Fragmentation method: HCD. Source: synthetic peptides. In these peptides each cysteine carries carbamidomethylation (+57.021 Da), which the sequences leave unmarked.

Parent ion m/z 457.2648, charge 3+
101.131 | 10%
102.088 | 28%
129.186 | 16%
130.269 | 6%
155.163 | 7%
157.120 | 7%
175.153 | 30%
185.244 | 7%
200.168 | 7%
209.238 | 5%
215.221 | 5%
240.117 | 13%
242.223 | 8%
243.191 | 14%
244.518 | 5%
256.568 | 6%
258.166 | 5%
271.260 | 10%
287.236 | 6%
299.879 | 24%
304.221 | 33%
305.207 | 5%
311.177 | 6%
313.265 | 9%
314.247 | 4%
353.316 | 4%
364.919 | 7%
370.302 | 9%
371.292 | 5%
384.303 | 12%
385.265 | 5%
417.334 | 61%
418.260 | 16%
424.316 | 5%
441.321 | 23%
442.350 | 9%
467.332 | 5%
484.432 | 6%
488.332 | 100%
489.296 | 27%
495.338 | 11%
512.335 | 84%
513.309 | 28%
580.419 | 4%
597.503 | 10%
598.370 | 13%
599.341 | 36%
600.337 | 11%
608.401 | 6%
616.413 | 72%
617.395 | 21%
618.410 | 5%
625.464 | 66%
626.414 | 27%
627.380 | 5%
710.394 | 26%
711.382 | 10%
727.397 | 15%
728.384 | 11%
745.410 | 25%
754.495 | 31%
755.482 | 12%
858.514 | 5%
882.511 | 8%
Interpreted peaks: b8 (882.51)
Plausible peptides: {"KLQAALEQALER": "toss-up, 60%"}
Observed mass: 1368.773 Da